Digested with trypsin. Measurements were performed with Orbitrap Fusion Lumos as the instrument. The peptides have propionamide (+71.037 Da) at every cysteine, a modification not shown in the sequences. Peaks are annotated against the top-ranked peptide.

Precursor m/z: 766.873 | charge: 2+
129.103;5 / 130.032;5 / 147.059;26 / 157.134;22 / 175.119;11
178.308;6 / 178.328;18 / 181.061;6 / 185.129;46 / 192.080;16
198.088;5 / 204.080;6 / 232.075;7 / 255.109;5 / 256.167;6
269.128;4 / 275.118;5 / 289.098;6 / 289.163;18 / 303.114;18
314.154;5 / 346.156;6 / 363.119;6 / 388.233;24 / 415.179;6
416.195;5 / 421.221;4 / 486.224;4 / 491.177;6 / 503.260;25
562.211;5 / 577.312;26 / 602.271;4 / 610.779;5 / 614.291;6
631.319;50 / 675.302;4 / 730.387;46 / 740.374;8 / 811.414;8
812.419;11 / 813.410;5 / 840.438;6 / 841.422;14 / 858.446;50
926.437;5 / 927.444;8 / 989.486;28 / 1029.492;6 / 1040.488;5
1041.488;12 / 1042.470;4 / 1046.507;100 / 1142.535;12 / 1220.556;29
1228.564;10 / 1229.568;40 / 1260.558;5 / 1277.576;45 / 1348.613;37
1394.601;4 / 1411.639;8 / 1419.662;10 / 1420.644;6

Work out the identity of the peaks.
y_9 = 1046.507 | y_7 = 858.446 | y_5 = 631.319 | y_6 = 730.387 | b_2 = 185.129 | y_11 = 1277.576 | y_12 = 1348.613 | y_10 = 1220.556 | y_8 = 989.486 | y_4 = 503.260 | y_3 = 388.233 | a_2 = 157.134 | int AGC = 303.114 | y_2 = 289.163 | y_7-NH3 = 841.422 | y_1 = 175.119 | y_13 = 1419.662 | int GC = 232.075 | int GC-CO = 204.080 | y_5-NH3 = 614.291 | int CGMQ = 491.177 | int GCG = 289.098 | int CGM = 363.119 | b_3 = 256.167 | y_7-H2O = 840.438 | int GMQV = 416.195 | y_10++ = 610.779 | y_11-NH3 = 1260.558 | b_7 = 675.302 | y_10-NH3++ = 602.271

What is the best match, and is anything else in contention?
1) IAAGCGMQVQDVNR (confidence 0.99)

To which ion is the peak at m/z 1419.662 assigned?
At m/z 1419.662: y_13, corresponding to the last 13 residues (AAGCGMQVQDVNR), charge 1+.

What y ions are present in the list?
y1, y2, y3, y4, y5, y6, y7, y8, y9, y10, y11, y12 and y13.